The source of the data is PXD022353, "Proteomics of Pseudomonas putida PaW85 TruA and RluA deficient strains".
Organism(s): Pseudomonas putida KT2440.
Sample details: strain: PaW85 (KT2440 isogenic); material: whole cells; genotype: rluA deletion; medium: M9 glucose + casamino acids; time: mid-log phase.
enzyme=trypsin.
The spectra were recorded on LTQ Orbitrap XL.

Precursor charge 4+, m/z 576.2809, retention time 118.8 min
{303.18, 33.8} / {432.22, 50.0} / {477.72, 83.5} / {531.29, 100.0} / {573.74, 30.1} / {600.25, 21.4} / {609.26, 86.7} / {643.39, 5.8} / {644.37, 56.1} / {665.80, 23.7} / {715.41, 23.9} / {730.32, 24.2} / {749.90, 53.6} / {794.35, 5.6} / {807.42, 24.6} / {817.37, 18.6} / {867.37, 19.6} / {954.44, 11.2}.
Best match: EEHADEVHQAAIEQALVEQR (90%)
Modified residues: none
Backbone bonds with an ion: 9 of 19
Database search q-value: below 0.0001
Taxon: Pseudomonas putida
Order not fixed by the main ion series: E1-A10, Q19-R20
Interpreted peaks: 303.18 y2; 432.22 y3; 531.29 y4; 573.74 b10 2+; 600.25 b11-H2O 2+; 609.26 b11 2+; 644.37 y5; 665.80 b12 2+; 715.41 y6; 730.32 b13 2+; 794.35 b14 2+